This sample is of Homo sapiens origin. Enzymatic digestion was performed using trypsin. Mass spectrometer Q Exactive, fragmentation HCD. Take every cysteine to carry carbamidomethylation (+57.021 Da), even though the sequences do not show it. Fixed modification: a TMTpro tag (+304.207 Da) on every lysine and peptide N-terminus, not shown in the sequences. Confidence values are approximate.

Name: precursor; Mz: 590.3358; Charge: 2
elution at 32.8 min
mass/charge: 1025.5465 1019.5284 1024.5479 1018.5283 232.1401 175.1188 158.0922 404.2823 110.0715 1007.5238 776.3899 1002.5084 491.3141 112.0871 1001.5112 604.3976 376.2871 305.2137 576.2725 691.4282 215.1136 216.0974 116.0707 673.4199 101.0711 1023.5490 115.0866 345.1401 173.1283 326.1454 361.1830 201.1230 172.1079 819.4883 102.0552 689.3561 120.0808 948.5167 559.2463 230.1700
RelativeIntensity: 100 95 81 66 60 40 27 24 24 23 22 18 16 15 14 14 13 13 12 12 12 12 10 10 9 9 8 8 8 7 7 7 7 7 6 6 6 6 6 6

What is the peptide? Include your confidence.
VSLSQEGR, very strong

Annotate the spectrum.
immonium Q 101.0711, immonium E 102.0552, immonium R-NH3 112.0871, y1-NH3 158.0922, y1 175.1188, y2-NH3 215.1136, y2 232.1401, cleaved tag 305.2137, internal SQE 345.1401, y3 361.1830, a1 376.2871, b1 404.2823, b2 491.3141, y5-NH3 559.2463, y5 576.2725, b3 604.3976, b4-H2O 673.4199, y6 689.3561, b4 691.4282, y7 776.3899, b5 819.4883